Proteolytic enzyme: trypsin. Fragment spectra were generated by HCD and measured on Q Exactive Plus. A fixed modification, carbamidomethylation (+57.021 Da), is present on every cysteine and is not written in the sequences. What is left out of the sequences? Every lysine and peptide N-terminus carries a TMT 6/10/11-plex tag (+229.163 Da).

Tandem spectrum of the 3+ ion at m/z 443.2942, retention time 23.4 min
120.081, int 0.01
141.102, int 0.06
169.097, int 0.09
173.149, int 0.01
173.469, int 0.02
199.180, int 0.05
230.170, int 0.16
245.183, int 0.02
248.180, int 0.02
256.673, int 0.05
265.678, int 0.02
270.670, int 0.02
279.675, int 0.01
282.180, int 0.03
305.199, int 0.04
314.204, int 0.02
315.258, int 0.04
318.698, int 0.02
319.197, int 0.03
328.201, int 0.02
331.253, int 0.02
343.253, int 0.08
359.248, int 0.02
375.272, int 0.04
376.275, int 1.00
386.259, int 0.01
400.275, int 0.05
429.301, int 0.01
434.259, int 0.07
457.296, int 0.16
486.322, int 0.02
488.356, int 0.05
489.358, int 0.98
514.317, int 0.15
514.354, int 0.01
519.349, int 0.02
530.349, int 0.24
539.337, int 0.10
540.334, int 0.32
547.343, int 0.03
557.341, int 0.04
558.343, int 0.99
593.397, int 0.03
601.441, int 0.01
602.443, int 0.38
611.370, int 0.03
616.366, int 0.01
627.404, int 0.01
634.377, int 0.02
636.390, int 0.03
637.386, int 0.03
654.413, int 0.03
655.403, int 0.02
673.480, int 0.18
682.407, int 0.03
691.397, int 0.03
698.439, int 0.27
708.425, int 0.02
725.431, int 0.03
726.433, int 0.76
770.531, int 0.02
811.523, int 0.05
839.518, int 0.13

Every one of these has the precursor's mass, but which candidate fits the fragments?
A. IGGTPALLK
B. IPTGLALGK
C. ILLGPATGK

Best fit: A

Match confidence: almost certain
Peak labels: [(376.275, "y1"), (489.358, "y2"), (245.183, "y2^2"), (602.443, "y3"), (673.480, "y4"), (770.531, "y5"), (343.253, "b1"), (400.275, "b2"), (457.296, "b3"), (558.343, "b4"), (726.433, "b6"), (839.518, "b7"), (359.248, "y1-17"), (540.334, "b4-18"), (637.386, "b5-18"), (708.425, "b6-18"), (315.258, "a1"), (429.301, "a3"), (530.349, "a4"), (698.439, "a6"), (811.523, "a7"), (141.102, "int PA-28"), (169.097, "int PA"), (282.180, "int PAL"), (230.170, "whole tag")]